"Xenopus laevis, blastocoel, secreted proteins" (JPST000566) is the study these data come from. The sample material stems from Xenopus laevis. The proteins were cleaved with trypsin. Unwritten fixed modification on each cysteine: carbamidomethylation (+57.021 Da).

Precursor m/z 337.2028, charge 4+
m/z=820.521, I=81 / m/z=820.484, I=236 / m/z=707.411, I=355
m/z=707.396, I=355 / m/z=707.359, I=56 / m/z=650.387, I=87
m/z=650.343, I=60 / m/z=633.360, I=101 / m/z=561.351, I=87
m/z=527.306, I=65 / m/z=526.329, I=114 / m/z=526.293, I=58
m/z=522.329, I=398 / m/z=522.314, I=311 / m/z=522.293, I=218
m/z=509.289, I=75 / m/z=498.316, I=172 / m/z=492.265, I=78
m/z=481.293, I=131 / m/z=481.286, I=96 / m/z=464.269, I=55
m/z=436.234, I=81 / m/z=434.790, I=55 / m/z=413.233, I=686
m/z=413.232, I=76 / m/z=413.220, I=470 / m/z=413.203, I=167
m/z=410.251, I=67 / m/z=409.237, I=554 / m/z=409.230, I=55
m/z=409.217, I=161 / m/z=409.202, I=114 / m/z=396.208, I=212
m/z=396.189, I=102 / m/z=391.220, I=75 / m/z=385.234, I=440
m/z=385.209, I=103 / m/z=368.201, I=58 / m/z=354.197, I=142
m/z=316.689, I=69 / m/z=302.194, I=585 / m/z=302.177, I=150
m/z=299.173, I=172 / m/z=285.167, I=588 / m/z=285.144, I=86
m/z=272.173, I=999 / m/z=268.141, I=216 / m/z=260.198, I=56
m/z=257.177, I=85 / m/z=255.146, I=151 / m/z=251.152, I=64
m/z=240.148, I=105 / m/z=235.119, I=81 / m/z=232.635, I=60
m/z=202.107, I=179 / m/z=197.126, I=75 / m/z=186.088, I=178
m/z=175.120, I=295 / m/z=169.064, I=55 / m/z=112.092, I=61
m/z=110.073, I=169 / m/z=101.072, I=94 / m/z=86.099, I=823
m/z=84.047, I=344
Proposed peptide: RQQLLGQLHPR (0.99)
Mods: none | Mass error: +6.1 ppm | Intensity explained: 57% | Bond coverage: 9 of 10 | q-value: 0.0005 | Neutral mass: 1344.782 Da | Order not fixed by the main ion series: R1-Q2
Matched peaks:
imm. Q-NH3	84.047
imm. L/I	86.099
imm. Q	101.072
imm. H	110.073
y1+	175.120
int GQ	186.088
int HP	235.119
int LH	251.152
y2-NH3+	255.146
a2+	257.177
b2-NH3+	268.141
y2+	272.173
b2+	285.167
int LGQ	299.173
y6++	354.197
a3+	385.234
b10+++	391.220
b3-NH3+	396.208
y3+	409.230
b3+	413.220
int GQLH	436.234
a4+	498.316
b4-NH3+	509.289
y4+	522.314
b4+	526.293
y5-NH3+	633.360
y5+	650.387
y6+	707.396
y7+	820.484